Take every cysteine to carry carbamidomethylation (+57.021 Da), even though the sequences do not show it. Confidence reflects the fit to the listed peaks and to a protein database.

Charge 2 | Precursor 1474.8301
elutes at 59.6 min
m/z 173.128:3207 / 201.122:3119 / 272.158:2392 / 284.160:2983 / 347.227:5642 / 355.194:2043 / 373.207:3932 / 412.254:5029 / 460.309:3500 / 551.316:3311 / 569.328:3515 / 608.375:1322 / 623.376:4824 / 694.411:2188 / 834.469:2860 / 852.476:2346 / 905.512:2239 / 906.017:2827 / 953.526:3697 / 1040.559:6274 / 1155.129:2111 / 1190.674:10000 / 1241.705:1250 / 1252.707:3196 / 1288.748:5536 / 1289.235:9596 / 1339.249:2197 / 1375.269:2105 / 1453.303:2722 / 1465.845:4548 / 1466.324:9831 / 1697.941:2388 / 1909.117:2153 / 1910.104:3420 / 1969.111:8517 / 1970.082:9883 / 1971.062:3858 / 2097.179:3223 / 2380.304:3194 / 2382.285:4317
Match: SIATPVPSVKPEYLTLLVSGTTAYISLK (confidence 0.99)
Modifications: none | Elemental formula: C137H226N30O41 | Source protein: Prostaglandin reductase 3 (PTGR3, Q8N4Q0) | Neutral mass: 2947.646 Da
Ion assignments:
| m/z | ion |
|---|---|
| 173.128 | a_2 |
| 201.122 | b_2 |
| 272.158 | b_3 |
| 284.160 | int(VPS) |
| 347.227 | y_3 |
| 355.194 | b_4-H2O |
| 373.207 | b_4 |
| 412.254 | int(PSVK) |
| 460.309 | y_4 |
| 551.316 | b_6-H2O |
| 569.328 | b_6 |
| 608.375 | int(PVPSVK) |
| 623.376 | y_5 |
| 694.411 | y_6 |
| 834.469 | b_9-H2O |
| 852.476 | b_9 |
| 905.512 | b_17++ |
| 906.017 | b_17++ isotope |
| 953.526 | y_9 |
| 1040.559 | y_10 |
| 1155.129 | b_23-NH3++ |
| 1190.674 | y_22++ |
| 1252.707 | y_12 |
| 1288.748 | y_24++ |
| 1339.249 | y_25++ |
| 1465.845 | parent-H2O++ |
| 1466.324 | parent-NH3++ |
| 1909.117 | b_18 |
| 1910.104 | b_18 isotope |
| 1969.111 | y_18 |
| 2097.179 | y_19 |
| 2380.304 | y_22 |

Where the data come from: Sample organism: Homo sapiens. The experiment used HCD for fragmentation.